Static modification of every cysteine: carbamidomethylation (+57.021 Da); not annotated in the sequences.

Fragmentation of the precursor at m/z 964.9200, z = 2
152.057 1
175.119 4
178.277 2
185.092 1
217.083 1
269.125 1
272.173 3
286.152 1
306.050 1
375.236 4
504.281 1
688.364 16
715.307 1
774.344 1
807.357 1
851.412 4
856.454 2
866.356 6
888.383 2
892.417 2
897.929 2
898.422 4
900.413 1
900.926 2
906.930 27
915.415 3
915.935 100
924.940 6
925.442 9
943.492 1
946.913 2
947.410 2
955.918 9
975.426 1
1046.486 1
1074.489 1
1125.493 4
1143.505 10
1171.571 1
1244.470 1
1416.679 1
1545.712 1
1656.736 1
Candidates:
- ERESSANNSVS[Phospho]PSESLR | near certain, 99%
Intensity explained: 70%
Bond coverage: 10 of 16
Precursor neutral mass: 1927.825 Da
Peaks accounted for: y(1) (175.119) | int. PS (185.092) | int. ES (217.083) | b(2)-17 (269.125) | b(2) (286.152) | y(3) (375.236) | y(4) (504.281) | y(6) (688.364) | b(7) (774.344) | y(16)-98(2+) (851.412) | y(8)-98 (856.454) | b(8) (888.383) | y(16)(2+) (900.413) | y(16)(2+) M+1 (900.926) | parent-98(2+) (915.935) | y(9)-98 (943.492) | a(9) (947.410) | parent-18(2+) (955.918) | b(9) (975.426) | a(10) (1046.486) | b(10) (1074.489) | b(11)-98 (1143.505) | y(11)-98 (1171.571) | y(14)-98 (1416.679) | y(15)-98 (1545.712) | b(16)-98 (1656.736)

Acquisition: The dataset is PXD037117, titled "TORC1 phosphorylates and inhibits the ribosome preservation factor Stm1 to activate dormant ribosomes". The study covers Saccharomyces cerevisiae and Homo sapiens. Sample conditions: extract: phosphopeptides (Fe(III)-IMAC enrichment). Measurements were performed with Orbitrap Fusion Lumos as the instrument.